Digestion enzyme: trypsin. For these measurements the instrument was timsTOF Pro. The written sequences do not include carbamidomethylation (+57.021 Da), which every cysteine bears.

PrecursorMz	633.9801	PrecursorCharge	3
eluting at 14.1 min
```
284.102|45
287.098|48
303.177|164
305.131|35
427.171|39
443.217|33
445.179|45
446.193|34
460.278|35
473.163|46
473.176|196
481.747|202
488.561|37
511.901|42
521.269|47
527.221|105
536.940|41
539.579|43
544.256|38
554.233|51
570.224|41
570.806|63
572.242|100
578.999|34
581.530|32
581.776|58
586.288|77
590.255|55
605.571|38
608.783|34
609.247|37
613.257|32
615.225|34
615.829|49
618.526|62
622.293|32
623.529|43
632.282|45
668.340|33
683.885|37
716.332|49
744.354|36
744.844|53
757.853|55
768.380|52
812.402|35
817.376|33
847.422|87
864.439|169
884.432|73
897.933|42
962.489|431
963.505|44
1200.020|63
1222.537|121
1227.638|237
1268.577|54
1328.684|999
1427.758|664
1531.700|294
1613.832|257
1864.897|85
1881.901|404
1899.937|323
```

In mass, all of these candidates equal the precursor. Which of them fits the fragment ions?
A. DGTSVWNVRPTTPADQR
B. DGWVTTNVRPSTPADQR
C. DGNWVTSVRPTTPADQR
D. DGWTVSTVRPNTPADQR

C.

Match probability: 99%
Matched peaks: b3 (287.098), y2 (303.177), y8²⁺ (443.217), a4 (445.179), b4 (473.176), y9²⁺ (521.269), b5-H2O (554.233), y10²⁺ (570.806), b5 (572.242), y5 (586.288), y15²⁺ (864.439), y16-NH3²⁺ (884.432), y11 (1227.638), y12 (1328.684), y13 (1427.758), y14 (1613.832)